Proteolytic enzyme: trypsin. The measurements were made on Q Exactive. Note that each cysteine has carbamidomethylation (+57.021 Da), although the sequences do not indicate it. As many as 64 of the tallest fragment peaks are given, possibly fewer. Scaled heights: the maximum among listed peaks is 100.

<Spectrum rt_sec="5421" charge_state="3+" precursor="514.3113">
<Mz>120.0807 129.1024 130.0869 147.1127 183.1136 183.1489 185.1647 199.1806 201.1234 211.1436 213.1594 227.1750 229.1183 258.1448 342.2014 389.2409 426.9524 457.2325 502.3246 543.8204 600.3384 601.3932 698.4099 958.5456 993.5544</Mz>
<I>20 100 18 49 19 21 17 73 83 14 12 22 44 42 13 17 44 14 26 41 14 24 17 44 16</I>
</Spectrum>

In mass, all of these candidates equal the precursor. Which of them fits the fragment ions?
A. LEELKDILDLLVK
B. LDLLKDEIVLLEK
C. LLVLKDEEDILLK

Answer: B

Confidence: 99%
Fragment matches:
y1-H2O 129.1024
a2 201.1234
LL-CO internal 199.1806
y1 147.1127
y8 958.5456
b2 229.1183
y2-H2O 258.1448
y9 2+ 543.8204
y4 502.3246
y5 601.3932
LL internal 227.1750
y1-NH3 130.0869
y3 389.2409
b6 698.4099
IV-CO internal 185.1647
DEIV internal 457.2325
b3 342.2014
IV internal 213.1594